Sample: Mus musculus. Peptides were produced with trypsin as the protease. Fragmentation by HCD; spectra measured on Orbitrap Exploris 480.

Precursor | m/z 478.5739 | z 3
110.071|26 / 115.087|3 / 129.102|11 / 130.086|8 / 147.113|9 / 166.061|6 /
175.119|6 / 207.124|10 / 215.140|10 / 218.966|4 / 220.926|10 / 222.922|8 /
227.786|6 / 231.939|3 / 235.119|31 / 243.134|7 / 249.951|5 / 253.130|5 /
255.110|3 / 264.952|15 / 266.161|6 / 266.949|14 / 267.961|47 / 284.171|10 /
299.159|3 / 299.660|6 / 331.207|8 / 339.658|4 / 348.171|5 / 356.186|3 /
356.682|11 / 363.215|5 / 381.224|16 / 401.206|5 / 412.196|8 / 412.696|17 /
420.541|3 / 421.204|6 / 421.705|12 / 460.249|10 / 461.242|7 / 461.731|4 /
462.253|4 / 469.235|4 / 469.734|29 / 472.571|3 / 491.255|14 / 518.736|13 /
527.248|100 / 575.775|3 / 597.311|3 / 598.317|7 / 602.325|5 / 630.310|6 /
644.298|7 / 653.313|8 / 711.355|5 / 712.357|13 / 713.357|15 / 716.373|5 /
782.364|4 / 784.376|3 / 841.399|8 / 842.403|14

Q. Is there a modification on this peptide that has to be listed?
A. Modifications to report: none.

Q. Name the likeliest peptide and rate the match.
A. DREIMRHDPHK
Confidence: 0.99

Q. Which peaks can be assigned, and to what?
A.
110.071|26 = H immonium / 115.087|3 = none / 129.102|11 = y1-H2O / 130.086|8 = y1-NH3 / 147.113|9 = y1 / 166.061|6 = none /
175.119|6 = none / 207.124|10 = none / 215.140|10 = none / 218.966|4 = none / 220.926|10 = none / 222.922|8 = none /
227.786|6 = none / 231.939|3 = none / 235.119|31 = none / 243.134|7 = none / 249.951|5 = none / 253.130|5 = none /
255.110|3 = b2-NH3 / 264.952|15 = none / 266.161|6 = y2-H2O / 266.949|14 = none / 267.961|47 = none / 284.171|10 = y2 /
299.159|3 = none / 299.660|6 = none / 331.207|8 = none / 339.658|4 = none / 348.171|5 = none / 356.186|3 = none /
356.682|11 = none / 363.215|5 = y3-H2O / 381.224|16 = y3 / 401.206|5 = b6^2 / 412.196|8 = none / 412.696|17 = none /
420.541|3 = none / 421.204|6 = none / 421.705|12 = none / 460.249|10 = none / 461.242|7 = none / 461.731|4 = none /
462.253|4 = none / 469.235|4 = none / 469.734|29 = b7^2 / 472.571|3 = p-H2O^3 / 491.255|14 = none / 518.736|13 = b8-NH3^2 /
527.248|100 = b8^2 / 575.775|3 = b9^2 / 597.311|3 = none / 598.317|7 = none / 602.325|5 = none / 630.310|6 = none /
644.298|7 = b10^2 / 653.313|8 = none / 711.355|5 = none / 712.357|13 = none / 713.357|15 = none / 716.373|5 = none /
782.364|4 = none / 784.376|3 = b6-NH3 / 841.399|8 = none / 842.403|14 = none
Probably mixed in: IENHEGVR, charge 2, m/z 477.24; its peaks: y1 175.119, b2 243.134, y3 331.207, y4 460.249, y5 597.311, y6 711.355